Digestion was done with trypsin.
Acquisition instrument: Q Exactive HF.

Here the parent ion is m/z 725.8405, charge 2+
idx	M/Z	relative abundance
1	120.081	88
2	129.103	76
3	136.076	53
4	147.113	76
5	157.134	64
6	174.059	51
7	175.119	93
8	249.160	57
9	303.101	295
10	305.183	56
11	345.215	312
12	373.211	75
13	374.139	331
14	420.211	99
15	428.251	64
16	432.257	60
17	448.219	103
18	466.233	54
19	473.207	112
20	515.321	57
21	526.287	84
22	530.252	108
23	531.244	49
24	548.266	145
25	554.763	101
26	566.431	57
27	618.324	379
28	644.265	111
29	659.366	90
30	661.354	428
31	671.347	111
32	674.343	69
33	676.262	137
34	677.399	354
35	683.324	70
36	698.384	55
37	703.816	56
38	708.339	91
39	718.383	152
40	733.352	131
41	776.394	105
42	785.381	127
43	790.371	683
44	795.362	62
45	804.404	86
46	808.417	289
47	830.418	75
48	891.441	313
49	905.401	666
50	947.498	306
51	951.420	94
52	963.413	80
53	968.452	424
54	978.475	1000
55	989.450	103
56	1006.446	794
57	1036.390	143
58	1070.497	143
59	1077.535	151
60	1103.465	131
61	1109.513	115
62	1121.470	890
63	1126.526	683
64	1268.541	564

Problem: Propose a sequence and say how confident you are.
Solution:
1. (ac)-MEAVSSSSDGLPTK, probability 99%

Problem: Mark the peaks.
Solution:
ion	m/z
y(1)+	147.113
y(3)+	345.215
y(5)+	515.321
y(8)+	804.404
y(9)+	891.441
y(10)+	978.475
y(11)+	1077.535
b(1)+	174.059
b(2)+	303.101
b(3)+	374.139
b(4)+	473.207
y(1)-H2O+	129.103
Apparently also in the isolation window: EPVGTC(cam)FLQDGTK [z=2] - y(3)+ 305.183, y(4)+ 420.211, y(5)+ 548.266, y(6)+ 661.354, y(7)+ 808.417, y(8)+ 968.452, y(10)+ 1126.526